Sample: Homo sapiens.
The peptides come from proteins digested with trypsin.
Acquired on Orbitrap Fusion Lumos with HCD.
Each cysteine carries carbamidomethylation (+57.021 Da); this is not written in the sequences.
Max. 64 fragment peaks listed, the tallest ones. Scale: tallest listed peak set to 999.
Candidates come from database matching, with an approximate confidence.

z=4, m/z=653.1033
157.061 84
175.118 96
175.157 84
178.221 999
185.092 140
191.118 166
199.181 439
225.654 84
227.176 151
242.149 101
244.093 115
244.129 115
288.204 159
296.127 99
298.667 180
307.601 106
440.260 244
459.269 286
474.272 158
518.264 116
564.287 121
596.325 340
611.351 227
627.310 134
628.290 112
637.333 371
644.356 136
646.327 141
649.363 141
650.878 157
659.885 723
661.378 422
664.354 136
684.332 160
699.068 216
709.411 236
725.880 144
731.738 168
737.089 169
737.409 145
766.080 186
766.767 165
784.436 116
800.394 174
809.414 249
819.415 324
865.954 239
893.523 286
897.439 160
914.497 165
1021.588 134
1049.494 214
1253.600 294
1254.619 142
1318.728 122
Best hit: [Gln->pyro-Glu]-QTTSNLGHLNK[GG]PSIQALIHGLNR
Confidence: 0.99
PTMs: cyclisation to pyroglutamate on the N-terminus and a diglycine remnant of ubiquitin on K11; Chemical formula: C112H185N37O35; Precursor mass error: +0.3 ppm; Share of listed intensity explained: 47%; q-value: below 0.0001; Measured neutral mass: 2608.384 Da
Annotated peaks:
175.118 → y1
185.092 → a2
199.181 → int LI-CO
227.176 → int LI
242.149 → int IQ
296.127 → b3-H2O
298.667 → y5++
440.260 → y12+++
459.269 → y4
596.325 → y5
611.351 → y11++
628.290 → b6
646.327 → b11++
650.878 → y12-H2O++
659.885 → y12++
661.378 → y17+++
699.068 → y18+++
709.411 → y6
737.089 → y19+++
766.080 → y20+++
893.523 → y8
1021.588 → y9
1049.494 → b10